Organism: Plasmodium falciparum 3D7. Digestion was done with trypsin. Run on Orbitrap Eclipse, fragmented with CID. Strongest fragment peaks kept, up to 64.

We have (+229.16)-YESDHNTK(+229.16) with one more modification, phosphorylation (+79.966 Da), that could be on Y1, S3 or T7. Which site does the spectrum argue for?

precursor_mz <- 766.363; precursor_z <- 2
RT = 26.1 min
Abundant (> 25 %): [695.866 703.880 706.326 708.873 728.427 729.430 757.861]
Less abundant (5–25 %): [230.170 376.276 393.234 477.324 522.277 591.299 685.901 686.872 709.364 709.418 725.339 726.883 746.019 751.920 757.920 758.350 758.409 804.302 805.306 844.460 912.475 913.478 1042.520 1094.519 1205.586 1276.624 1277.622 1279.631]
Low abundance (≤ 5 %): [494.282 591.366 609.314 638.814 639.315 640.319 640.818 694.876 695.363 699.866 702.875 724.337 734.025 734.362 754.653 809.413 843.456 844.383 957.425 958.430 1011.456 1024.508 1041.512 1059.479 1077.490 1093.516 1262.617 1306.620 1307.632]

The modification resides on S3; written in full, (+229.16)-YES(+79.97)DHNTK(+229.16). The observation of b1+ at 393.234 and b2+ at 522.277 is consistent with S3 and inconsistent with Y1. With the modification on S3 there is a fit to y2+ at 477.324, y4+ at 728.427 and b4+ at 804.302; with it on T7 there is not.

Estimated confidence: 99%
Peak assignments:
y4+ 728.427
b4-H3PO4+ 706.326
b2+ 522.277
y6-H3PO4+ 912.475
b4+ 804.302
tag ion 230.170
y2+ 477.324
y1+ 376.276
b3-H3PO4+ 591.299
b1+ 393.234
y3+ 591.366
y5+ 843.456
y7-H3PO4+ 1041.512
a2+ 494.282
b6-H3PO4+ 957.425